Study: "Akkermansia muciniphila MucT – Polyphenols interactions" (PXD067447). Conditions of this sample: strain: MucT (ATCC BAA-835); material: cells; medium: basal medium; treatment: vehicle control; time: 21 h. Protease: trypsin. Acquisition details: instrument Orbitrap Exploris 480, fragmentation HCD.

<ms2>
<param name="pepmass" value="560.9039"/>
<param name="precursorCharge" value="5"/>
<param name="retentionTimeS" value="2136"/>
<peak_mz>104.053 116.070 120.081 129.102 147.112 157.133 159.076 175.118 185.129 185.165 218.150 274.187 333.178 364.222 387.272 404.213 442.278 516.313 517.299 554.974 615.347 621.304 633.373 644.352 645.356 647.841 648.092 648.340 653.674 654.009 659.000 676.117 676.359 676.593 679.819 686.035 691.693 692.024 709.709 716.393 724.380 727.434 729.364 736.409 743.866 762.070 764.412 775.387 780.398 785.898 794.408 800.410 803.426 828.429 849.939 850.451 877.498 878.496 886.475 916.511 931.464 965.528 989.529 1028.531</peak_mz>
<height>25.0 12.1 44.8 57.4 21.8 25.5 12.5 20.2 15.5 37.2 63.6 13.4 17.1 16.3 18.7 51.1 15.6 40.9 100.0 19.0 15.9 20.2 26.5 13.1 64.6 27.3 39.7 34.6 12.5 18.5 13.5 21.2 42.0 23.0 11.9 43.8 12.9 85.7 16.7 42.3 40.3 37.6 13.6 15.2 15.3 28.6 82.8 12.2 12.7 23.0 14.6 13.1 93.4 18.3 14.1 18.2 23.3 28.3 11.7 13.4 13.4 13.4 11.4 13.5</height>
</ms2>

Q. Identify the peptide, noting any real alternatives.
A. VLSVDRDRDDNATLKLFDPLIADAK
Match probability: 99%
Other possibilities: nothing close

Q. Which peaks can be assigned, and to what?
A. imm(F) 120.08, y1-H2O 129.10, y1 147.11, a2 185.17, y2 218.15, y3 333.18, y7^2 364.22, y4 404.21, y5 517.30, b17^3 653.67, b17^3 M+1 654.01, b18^3 692.02, b19^3 724.38, y7 727.43, b13^2 729.36, b20^3 762.07, b14^2 785.90, b15^2 849.94, y9 989.53, b18-H2O^2 1028.53

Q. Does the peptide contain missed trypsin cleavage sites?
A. n = 3; after R6, R8 and K15.